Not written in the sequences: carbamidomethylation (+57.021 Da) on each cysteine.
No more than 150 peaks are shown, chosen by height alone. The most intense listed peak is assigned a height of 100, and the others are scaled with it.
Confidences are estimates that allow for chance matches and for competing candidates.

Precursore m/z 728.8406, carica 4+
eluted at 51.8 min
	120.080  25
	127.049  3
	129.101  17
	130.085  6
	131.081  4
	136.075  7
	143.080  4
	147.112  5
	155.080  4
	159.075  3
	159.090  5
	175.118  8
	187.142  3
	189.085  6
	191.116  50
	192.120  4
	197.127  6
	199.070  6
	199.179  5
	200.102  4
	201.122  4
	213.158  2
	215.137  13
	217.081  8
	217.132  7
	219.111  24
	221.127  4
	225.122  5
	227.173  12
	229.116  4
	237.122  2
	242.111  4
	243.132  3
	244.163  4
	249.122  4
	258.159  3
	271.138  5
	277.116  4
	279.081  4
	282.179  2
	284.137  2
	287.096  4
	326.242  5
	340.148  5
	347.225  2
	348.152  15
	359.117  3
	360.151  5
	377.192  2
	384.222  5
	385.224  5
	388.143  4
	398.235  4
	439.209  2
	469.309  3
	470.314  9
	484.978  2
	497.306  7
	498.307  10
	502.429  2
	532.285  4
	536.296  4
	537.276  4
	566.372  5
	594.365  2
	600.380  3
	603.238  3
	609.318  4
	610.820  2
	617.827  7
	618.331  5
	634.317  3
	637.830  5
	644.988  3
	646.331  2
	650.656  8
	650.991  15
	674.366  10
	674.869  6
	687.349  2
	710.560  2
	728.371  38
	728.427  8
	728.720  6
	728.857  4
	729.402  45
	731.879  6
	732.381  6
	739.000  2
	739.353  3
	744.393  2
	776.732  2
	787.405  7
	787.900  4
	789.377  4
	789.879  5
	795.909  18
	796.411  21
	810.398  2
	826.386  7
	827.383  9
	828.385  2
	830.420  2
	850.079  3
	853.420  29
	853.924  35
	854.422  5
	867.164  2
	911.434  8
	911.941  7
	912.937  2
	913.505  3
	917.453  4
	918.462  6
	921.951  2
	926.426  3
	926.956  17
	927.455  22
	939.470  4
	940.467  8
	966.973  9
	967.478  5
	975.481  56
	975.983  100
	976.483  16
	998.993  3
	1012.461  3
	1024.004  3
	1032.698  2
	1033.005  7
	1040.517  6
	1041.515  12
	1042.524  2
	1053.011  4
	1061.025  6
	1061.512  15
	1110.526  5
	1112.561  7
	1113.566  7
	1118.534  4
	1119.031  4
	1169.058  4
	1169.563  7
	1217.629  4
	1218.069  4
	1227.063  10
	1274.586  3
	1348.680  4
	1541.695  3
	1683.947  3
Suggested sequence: AFELDTDGNPFDQDIYGREELRSPK
Assignment confidence: almost certain, 99%
Modifications: none
Formula: C127H190N34O45
Monoisotopic mass: 2911.3624 Da
Bond coverage: 15 of 24
Protein match: Serpin H1 (SERPINH1, P50454)
Position in protein: 356-380
Residues the ladder does not order: A1-F2, L4-D5, D7-N9, G17-E20, L21-S23
Fragment assignments:
- 120.08: immonium F
- 129.10: y1-H2O
- 130.09: y1-NH3
- 136.08: immonium Y
- 147.11: y1
- 191.12: a2
- 192.12: a2 M+1
- 219.11: b2
- 244.16: y2
- 287.10: internal-DGN
- 348.15: b3
- 359.12: internal-DQD
- 360.15: internal-PFD
- 377.19: internal-YGR
- 388.14: internal-TDGN
- 536.30: y9++
- 600.38: y5
- 603.24: internal-PFDQD
- 609.32: y10-NH3++
- 617.83: y10++
- 618.33: y10++ M+1
- 650.66: y16+++
- 650.99: y16+++ M+1
- 674.37: y11++
- 674.87: y11++ M+1
- 731.88: y12++
- 732.38: y12++ M+1
- 795.91: y13++
- 796.41: y13++ M+1
- 853.42: y14++
- 853.92: y14++ M+1
- 854.42: y14++ M+2
- 926.96: y15++
- 927.46: y15++ M+1
- 966.97: y16-NH3++
- 967.48: y16-NH3++ M+1
- 975.48: y16++
- 975.98: y16++ M+1
- 976.48: y16++ M+2
- 1118.53: y19++
- 1119.03: y19++ M+1
- 1169.06: y20++
- 1169.56: y20++ M+1
- 1217.63: y10-NH3
- 1274.59: y22-NH3++

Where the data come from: Sample organism: Homo sapiens. Recorded for this sample: clinical group: histologically normal; time: fetal; material: liver; extract: basic reversed-phase peptide fractionation; method: basic reversed-phase fractionation, LTQ Orbitrap Elite; fraction: 04. Peptides were fragmented with HCD.